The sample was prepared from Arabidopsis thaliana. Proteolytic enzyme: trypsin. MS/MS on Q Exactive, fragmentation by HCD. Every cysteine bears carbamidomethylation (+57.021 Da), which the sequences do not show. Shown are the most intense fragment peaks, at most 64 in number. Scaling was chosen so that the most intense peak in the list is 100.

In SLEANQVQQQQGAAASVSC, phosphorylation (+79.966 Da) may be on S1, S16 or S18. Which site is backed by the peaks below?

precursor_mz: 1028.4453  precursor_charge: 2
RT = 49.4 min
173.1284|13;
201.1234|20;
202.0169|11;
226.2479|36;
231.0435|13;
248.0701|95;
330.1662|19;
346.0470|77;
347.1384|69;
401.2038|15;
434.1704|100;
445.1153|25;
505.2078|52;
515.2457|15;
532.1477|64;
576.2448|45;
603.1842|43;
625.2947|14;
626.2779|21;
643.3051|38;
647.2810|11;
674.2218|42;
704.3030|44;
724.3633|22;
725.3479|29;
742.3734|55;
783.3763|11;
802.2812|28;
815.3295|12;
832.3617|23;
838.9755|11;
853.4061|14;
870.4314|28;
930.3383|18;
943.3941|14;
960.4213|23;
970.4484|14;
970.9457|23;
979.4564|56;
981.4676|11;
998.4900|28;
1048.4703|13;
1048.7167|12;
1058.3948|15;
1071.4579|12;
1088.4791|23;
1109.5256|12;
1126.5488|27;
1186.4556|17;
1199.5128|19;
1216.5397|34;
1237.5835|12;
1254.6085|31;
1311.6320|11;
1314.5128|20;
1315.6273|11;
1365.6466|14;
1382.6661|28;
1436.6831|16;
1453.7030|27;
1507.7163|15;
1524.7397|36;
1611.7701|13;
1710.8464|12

The peptide is SLEANQVQQQQGAAASVS[+79.9663]C; the site is S18. Ion evidence (y2 at 346.0470, y3 at 445.1153 and b16 at 1611.7701) fits S18, not S16. The ions y2 at 346.0470, y4 at 532.1477 and b7 at 742.3734 fit S18 and not S1.

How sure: secure, 99%
Marked peaks: a2 at 173.1284 | b2 at 201.1234 | y2-H3PO4 at 248.0701 | b3 at 330.1662 | y2 at 346.0470 | y3-H3PO4 at 347.1384 | b4 at 401.2038 | y4-H3PO4 at 434.1704 | y3 at 445.1153 | y5-H3PO4 at 505.2078 | b5 at 515.2457 | y4 at 532.1477 | y6-H3PO4 at 576.2448 | y5 at 603.1842 | b6-H2O at 625.2947 | b6-NH3 at 626.2779 | b6 at 643.3051 | y7-H3PO4 at 647.2810 | y6 at 674.2218 | y8-H3PO4 at 704.3030 | b7-H2O at 724.3633 | b7-NH3 at 725.3479 | b7 at 742.3734 | y8 at 802.2812 | y9-H3PO4 at 832.3617 | b8-NH3 at 853.4061 | b8 at 870.4314 | y9 at 930.3383 | y10-H3PO4 at 960.4213 | p-H3PO4(2+) at 979.4564 | b9-NH3 at 981.4676 | b9 at 998.4900 | y10 at 1058.3948 | y11-H3PO4 at 1088.4791 | b10-NH3 at 1109.5256 | b10 at 1126.5488 | y11 at 1186.4556 | y12-H3PO4 at 1216.5397 | b11-NH3 at 1237.5835 | b11 at 1254.6085 | b12 at 1311.6320 | y12 at 1314.5128 | b13-NH3 at 1365.6466 | b13 at 1382.6661 | b14-NH3 at 1436.6831 | b14 at 1453.7030 | b15-NH3 at 1507.7163 | b15 at 1524.7397 | b16 at 1611.7701 | b17 at 1710.8464